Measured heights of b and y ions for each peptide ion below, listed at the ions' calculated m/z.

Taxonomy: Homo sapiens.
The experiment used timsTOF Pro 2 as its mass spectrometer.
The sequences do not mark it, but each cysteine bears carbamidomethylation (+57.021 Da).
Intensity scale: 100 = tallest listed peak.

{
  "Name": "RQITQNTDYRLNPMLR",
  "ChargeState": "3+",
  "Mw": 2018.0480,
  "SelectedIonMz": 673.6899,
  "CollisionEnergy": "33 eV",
  "peak_list": [[419.243, 19, "y3"], [421.728, 21, "b7^2"], [516.296, 4, "y4"], [531.797, 100, "y8^2"], [589.311, 20, "y9^2"], [627.357, 4, "b5"], [630.339, 11, "y5"], [638.823, 28, "b10^2"], [743.423, 8, "y6"], [752.387, 15, "b12^2"], [760.886, 21, "y12^2"], [842.448, 4, "b7"], [922.975, 9, "b15^2"], [931.981, 17, "y15^2"], [957.475, 15, "b8"], [1278.662, 17, "y10"]]
}

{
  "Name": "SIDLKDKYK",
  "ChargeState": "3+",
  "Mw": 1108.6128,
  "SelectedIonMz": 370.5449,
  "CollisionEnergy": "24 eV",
  "peak_list": [[201.123, 76, "b2"], [310.176, 75, "y2"], [397.742, 71, "y6^2"], [429.234, 38, "b4"], [438.271, 96, "y3"], [455.256, 41, "y7^2"], [553.298, 85, "y4"], [681.393, 100, "y5"], [794.477, 31, "y6"]]
}

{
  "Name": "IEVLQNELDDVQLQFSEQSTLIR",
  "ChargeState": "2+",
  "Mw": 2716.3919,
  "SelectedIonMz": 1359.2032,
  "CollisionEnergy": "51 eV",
  "peak_list": [[288.203, 82, "y2"], [342.202, 100, "b3"], [401.287, 22, "y3"], [589.367, 93, "y5"], [933.500, 71, "y8"], [1268.637, 82, "b11"], [1396.695, 53, "b12"]]
}